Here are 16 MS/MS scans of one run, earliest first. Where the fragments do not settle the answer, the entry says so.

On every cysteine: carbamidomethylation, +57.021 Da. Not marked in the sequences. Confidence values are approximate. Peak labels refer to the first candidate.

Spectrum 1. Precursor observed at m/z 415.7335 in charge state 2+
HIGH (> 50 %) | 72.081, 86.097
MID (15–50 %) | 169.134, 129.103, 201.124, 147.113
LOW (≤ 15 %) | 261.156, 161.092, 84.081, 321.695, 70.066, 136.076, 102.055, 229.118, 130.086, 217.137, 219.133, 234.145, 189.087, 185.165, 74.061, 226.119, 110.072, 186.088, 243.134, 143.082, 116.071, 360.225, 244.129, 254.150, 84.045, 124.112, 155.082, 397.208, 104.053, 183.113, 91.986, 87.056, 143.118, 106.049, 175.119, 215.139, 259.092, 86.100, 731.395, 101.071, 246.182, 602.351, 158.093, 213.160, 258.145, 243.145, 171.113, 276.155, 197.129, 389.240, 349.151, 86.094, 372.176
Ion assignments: 147.113 -> y1, 261.156 -> y2, 360.225 -> y3, 602.351 -> y5, 731.395 -> y6, 229.118 -> b2, 129.103 -> y1-H2O, 130.086 -> y1-NH3, 243.145 -> y2-H2O, 244.129 -> y2-NH3, 201.124 -> a2, 185.165 -> int(LV-CO), 213.160 -> int(LV), 215.139 -> int(EL-CO), 243.134 -> int(EL), 259.092 -> int(EE), 372.176 -> int(EEL), 72.081 -> Imm-V, 84.045 -> Imm-E-H2O, 84.081 -> Imm-K-NH3, 86.097 -> Imm-L/I, 87.056 -> Imm-N, 102.055 -> Imm-E
Matches:
- VEELVNK, 75%
Neutral mass: 829.452 Da

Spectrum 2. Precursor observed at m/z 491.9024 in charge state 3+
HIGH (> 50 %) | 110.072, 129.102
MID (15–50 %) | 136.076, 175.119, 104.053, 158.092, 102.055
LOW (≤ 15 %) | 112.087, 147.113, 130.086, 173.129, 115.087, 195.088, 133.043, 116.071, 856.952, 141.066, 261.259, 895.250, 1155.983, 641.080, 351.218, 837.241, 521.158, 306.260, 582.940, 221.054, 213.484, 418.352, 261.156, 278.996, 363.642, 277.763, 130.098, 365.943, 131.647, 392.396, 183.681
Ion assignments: no ion series assigned
Matches: unassigned
Neutral mass: 1472.685 Da

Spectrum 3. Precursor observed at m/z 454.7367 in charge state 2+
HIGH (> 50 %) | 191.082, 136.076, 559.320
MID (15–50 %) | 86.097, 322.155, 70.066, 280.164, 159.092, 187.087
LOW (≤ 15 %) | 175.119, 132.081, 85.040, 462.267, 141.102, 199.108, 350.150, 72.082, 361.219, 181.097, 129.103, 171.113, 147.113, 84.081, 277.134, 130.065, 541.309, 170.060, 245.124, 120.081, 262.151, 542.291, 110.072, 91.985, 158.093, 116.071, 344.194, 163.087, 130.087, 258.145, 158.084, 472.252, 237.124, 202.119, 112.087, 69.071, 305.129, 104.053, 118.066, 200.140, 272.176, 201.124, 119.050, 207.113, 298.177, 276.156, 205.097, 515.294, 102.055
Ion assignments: 175.119 -> y1, 262.151 -> y2, 361.219 -> y3, 462.267 -> y4, 559.320 -> y5, 280.164 -> y5 2+, 350.150 -> b2, 158.093 -> y1-NH3, 245.124 -> y2-NH3, 344.194 -> y3-NH3, 541.309 -> y5-H2O, 542.291 -> y5-NH3, 322.155 -> a2, 171.113 -> int(PT-CO), 181.097 -> int(PT-H2O), 199.108 -> int(PT), 201.124 -> int(TV), 298.177 -> int(PTV), 70.066 -> Imm-P, 72.082 -> Imm-V, 112.087 -> Imm-R-NH3, 136.076 -> Imm-Y, 159.092 -> Imm-W
Matches:
- YWPTVSR, 90%
Elemental formula: C43H61N11O11
Error: +4.0 ppm
Cleavages seen: 5 of 6
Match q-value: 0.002
Taxon: Vibrio anguillarum
Neutral mass: 907.459 Da
Order not fixed by the main ion series: Y1-W2

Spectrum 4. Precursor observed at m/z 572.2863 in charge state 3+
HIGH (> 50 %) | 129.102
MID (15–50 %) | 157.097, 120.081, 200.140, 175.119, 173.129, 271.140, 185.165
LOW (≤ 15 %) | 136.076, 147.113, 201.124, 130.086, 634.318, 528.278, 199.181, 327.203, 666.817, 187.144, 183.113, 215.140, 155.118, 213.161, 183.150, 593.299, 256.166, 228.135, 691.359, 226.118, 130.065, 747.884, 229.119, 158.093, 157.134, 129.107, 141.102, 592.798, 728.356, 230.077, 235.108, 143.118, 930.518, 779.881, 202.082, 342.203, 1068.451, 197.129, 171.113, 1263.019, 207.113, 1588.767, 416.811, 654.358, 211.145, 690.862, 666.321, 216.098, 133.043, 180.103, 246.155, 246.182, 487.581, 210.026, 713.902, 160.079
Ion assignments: no ion series assigned
Matches: no peptide assigned
Neutral mass: 1713.837 Da

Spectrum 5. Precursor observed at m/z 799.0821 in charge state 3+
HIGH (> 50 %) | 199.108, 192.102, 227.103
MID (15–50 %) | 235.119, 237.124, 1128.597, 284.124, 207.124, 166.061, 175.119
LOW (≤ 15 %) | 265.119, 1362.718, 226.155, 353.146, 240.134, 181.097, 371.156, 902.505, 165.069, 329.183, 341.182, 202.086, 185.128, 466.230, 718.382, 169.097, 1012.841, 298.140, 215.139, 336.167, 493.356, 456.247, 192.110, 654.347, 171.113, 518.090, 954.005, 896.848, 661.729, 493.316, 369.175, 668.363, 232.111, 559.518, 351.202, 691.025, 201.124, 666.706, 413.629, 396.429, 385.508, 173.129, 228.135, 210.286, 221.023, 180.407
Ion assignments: 175.119 -> y1, 718.382 -> y7, 902.505 -> y9, 1128.597 -> y11, 1362.718 -> y13, 265.119 -> b2, 237.124 -> a2
Matches:
- YTPEGSLALTPHPEALGSALTNR, 65%
Neutral mass: 2394.224 Da

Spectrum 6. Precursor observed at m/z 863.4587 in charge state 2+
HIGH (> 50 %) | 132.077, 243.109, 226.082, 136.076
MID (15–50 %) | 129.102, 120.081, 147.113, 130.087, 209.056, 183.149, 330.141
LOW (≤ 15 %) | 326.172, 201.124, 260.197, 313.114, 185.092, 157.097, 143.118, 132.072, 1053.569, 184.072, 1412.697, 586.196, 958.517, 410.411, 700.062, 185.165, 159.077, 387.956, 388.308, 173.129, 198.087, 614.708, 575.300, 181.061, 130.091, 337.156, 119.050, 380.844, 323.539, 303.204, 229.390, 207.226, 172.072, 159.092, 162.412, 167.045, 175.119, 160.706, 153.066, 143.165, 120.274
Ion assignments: 147.113 -> y1, 260.197 -> y2, 575.300 -> y5, 958.517 -> y9, 243.109 -> b2, 330.141 -> b3, 129.102 -> y1-H2O, 130.087 -> y1-NH3, 226.082 -> b2-NH3, 313.114 -> b3-NH3, 326.172 -> int(PID)
Matches:
- NQSPIDINGLVEADLK, 70%
Neutral mass: 1724.903 Da

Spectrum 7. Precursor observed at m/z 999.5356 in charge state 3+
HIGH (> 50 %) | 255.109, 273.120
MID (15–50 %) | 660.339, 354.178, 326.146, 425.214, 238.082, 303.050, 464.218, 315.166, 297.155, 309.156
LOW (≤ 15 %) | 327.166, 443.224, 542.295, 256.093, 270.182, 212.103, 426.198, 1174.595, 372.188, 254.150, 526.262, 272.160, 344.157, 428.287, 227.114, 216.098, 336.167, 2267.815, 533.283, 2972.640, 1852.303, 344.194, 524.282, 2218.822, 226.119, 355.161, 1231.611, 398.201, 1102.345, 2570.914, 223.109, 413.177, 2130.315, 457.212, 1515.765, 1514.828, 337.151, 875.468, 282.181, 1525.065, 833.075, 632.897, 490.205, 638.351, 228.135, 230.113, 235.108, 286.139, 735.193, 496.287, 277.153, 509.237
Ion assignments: 464.218 -> y4, 660.339 -> y6, 875.468 -> y8, 1174.595 -> y11, 1231.611 -> y12, 1515.765 -> y15, 273.120 -> b3, 372.188 -> b4, 443.224 -> b5, 542.295 -> b6, 315.166 -> y3-H2O, 255.109 -> b3-H2O, 256.093 -> b3-NH3, 354.178 -> b4-H2O, 355.161 -> b4-NH3, 425.214 -> b5-H2O, 426.198 -> b5-NH3, 524.282 -> b6-H2O, 638.351 -> b7-NH3, 344.194 -> a4, 212.103 -> int(GTA-H2O), 216.098 -> int(NT), 228.135 -> int(NL), 230.113 -> int(GTA), 254.150 -> int(TVA-H2O), 270.182 -> int(VAV), 272.160 -> int(TVA), 344.157 -> int(NGTA), 457.212 -> int(PVME)
Matches:
- GNTVAVISNGTAILGLGNLGPMASKPVMEGK, 90%
Elemental formula: C129H222N36O41S2
Error: +0.5 ppm
Cleavages seen: 10 of 30
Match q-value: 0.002
Neutral mass: 2995.585 Da
Order not fixed by the main ion series: G1-T3, I7-L16, G17-L19, P21-A23, S24-K25, P26-V27, M28-K31

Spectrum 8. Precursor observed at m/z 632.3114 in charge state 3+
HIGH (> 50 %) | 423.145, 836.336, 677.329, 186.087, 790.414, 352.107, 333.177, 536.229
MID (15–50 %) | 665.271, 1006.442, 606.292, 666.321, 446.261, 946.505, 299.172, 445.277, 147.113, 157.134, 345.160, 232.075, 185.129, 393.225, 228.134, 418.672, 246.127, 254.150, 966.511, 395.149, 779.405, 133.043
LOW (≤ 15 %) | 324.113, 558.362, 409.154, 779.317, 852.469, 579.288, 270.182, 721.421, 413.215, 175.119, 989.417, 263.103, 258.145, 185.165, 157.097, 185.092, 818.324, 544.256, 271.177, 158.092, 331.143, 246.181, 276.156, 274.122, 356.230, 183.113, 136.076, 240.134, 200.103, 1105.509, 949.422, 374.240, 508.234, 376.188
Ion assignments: no ion series assigned
Matches: no confident match
Neutral mass: 1893.912 Da

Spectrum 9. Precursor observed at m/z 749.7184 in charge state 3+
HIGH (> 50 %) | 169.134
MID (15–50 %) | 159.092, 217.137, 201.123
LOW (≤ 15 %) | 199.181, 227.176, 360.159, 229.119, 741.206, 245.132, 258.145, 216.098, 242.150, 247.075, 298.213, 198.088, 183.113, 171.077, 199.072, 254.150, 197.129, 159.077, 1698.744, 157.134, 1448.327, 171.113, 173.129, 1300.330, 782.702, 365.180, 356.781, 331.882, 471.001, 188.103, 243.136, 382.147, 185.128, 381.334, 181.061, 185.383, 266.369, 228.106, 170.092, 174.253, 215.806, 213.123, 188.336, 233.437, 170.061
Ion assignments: no ion series assigned
Matches: no reliable match
Neutral mass: 2246.133 Da

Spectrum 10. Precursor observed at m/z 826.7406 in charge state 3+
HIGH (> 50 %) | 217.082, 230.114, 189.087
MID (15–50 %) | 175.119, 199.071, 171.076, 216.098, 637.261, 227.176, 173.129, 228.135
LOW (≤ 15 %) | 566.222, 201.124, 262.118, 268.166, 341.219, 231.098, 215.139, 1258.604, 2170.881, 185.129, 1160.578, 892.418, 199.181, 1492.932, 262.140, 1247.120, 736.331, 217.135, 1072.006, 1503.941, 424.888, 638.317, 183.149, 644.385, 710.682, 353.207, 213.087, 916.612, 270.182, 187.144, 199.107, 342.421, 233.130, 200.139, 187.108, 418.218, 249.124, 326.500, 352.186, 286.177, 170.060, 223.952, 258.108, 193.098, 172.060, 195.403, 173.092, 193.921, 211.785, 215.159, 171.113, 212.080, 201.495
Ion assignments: 262.140 -> y2, 566.222 -> y5, 637.261 -> y6, 736.331 -> y7, 892.418 -> y9, 217.082 -> b2, 199.071 -> b2-H2O, 189.087 -> a2, 216.098 -> int(AGS), 228.135 -> int(VAG), 268.166 -> int(TAI-H2O), 270.182 -> int(LGV), 286.177 -> int(TAI)
Matches:
- SEFNTAIIMITHDLGVVAGSCDK, 90%
Elemental formula: C106H172N28O36S2
Error: +2.8 ppm
Cleavages seen: 6 of 22
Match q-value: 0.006
Neutral mass: 2477.200 Da
Order not fixed by the main ion series: S1-E2, F3-L14, G15-V16, G19-C21, D22-K23

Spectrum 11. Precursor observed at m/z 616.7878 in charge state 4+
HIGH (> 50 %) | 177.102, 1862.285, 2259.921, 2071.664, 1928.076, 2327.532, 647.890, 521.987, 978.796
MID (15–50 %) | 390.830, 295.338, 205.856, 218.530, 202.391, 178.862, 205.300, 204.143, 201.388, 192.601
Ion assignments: no ion series assigned
Matches: no peptide assigned
Neutral mass: 2463.122 Da

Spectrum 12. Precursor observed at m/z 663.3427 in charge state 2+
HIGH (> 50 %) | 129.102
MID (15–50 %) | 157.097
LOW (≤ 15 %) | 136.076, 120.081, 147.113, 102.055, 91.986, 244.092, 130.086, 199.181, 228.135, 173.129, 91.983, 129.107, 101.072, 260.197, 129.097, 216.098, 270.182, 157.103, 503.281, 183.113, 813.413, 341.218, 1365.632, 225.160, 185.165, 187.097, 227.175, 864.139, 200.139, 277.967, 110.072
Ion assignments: no ion series assigned
Matches: no peptide assigned
Neutral mass: 1324.671 Da

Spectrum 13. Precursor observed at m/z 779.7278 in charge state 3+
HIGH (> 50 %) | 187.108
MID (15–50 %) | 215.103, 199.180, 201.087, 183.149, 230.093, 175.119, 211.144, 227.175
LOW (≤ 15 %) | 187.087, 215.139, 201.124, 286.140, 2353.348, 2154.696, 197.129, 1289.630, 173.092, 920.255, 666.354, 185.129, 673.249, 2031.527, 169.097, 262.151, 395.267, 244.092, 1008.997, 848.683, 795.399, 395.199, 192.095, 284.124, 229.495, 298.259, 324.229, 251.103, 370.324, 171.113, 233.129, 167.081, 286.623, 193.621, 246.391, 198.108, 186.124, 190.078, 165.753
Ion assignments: 175.119 -> y1, 262.151 -> y2, 666.354 -> y6, 795.399 -> y7, 215.103 -> b2, 286.140 -> b3, 187.108 -> a2, 324.229 -> int(PLL), 395.267 -> int(PLLA)
Matches:
- DVAEYPLLALENVDEGSIFSR, 85%
Elemental formula: C104H161N25O36
Error: +3.4 ppm
Cleavages seen: 6 of 20
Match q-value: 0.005
Neutral mass: 2336.162 Da
Order not fixed by the main ion series: D1-V2, E4-D14, G16-F19

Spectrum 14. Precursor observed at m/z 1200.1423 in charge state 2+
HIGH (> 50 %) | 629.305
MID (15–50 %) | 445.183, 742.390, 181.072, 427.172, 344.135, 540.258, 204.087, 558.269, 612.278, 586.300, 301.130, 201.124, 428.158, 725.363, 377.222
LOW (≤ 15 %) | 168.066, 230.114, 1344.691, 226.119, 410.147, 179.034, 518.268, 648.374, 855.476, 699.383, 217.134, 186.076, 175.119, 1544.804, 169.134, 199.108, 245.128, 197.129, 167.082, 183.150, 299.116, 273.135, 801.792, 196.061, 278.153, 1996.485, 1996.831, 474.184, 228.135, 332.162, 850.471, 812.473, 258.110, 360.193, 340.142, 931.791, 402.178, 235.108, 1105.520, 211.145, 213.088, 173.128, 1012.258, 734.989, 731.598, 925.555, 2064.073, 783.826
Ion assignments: no ion series assigned
Matches: unknown
Neutral mass: 2398.270 Da

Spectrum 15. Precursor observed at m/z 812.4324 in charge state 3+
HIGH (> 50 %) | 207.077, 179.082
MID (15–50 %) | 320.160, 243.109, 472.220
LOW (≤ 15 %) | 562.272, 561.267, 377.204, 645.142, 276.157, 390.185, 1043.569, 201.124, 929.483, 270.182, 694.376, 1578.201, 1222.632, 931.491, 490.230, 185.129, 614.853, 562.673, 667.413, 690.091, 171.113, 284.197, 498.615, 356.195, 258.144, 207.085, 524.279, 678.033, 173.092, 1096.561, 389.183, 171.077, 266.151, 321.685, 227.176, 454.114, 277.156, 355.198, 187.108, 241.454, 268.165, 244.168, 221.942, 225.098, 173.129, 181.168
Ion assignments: 243.109 -> y2, 356.195 -> y3, 171.113 -> b2, 284.197 -> b3, 667.413 -> b7, 225.098 -> y2-H2O
Matches:
- IGLLQAAGQLDDDVIASLSQALHS, 60%
Neutral mass: 2434.275 Da

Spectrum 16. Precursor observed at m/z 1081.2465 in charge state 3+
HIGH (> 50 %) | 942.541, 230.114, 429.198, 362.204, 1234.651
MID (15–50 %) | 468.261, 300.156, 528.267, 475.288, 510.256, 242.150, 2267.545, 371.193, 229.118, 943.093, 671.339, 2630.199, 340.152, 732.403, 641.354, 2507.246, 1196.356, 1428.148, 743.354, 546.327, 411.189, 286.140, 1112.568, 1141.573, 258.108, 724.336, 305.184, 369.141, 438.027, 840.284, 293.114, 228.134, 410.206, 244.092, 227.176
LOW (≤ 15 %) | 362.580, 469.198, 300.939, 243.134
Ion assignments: no ion series assigned
Matches: no confident match
Neutral mass: 3240.718 Da

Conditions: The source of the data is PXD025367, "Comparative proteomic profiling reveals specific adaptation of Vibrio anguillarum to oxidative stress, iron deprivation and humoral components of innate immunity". The sample was taken from Vibrio anguillarum. The study examines how the fish pathogen Vibrio anguillarum adapts its proteome to conditions mimicking vibriosis: growth phase, oxidative stress, iron limitation and exposure to salmon serum (complement). Cell pellets and secretomes were profiled by label-free proteomics. The protein sample was treated with trypsin for digestion. Spectra were recorded on Q Exactive using HCD fragmentation.